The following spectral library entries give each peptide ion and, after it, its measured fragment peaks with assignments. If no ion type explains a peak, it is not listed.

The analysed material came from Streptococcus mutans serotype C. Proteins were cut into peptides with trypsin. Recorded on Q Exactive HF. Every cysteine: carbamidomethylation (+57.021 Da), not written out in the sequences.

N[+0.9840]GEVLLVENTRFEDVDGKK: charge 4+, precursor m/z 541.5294
173.056	384 "b2",
185.164	667 "VL-CO internal",
186.124	336 "GK internal",
187.071	96 "GE internal",
199.180	507 "LL-CO internal",
201.124	240 "EV-CO internal",
213.159	354 "VL internal",
227.176	188 "LL internal",
229.118	226 "EV internal",
284.088	202 "b3-H2O",
302.097	1000 "b3",
332.229	470 "y3",
401.166	361 "b4",
447.257	295 "y4",
514.250	208 "b5",
546.324	310 "y5",
654.828	404 "y11++",
710.347	194 "y12-H2O++",
719.351	688 "y12++",
768.884	871 "y13++",
825.421	304 "y14++",
825.930	373 "y14++ isotope"
Confidence in the match: 95%